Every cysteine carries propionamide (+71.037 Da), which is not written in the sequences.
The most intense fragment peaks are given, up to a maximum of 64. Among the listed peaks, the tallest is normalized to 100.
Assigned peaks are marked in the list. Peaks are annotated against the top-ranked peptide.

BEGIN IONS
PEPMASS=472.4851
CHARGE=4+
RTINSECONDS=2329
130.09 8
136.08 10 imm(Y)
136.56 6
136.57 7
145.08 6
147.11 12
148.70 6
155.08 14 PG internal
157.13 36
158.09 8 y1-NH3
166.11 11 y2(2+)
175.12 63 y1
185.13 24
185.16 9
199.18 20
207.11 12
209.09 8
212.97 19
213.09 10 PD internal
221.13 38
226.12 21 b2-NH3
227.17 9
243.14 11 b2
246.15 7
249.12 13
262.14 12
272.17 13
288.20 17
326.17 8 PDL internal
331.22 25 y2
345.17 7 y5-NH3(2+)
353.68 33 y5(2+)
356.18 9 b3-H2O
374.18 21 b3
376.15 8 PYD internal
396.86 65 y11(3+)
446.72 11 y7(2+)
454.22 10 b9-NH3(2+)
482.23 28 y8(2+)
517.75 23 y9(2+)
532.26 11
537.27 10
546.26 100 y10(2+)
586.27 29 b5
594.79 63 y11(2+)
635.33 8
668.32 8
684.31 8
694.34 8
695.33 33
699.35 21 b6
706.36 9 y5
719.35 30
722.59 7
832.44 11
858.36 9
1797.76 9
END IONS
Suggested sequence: NKMPDLPGAAGEPYDRR
Probability correct: 0.99
Other contenders: -
Modified residues: none | Calculated monoisotopic mass: 1885.9105 Da | Precursor mass error: +0.4 ppm | Share of listed intensity explained: 59% | Bond coverage: 11 of 16 | Measured neutral mass: 1885.911 Da

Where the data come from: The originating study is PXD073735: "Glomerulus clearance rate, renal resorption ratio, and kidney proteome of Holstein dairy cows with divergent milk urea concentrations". The sample was prepared from Bos taurus. Sample conditions: strain: German Holstein; material: kidney cortex and medulla; medium: total mixed ration, 15% crude protein. The sample was digested using trypsin. For these measurements the instrument was Q Exactive HF.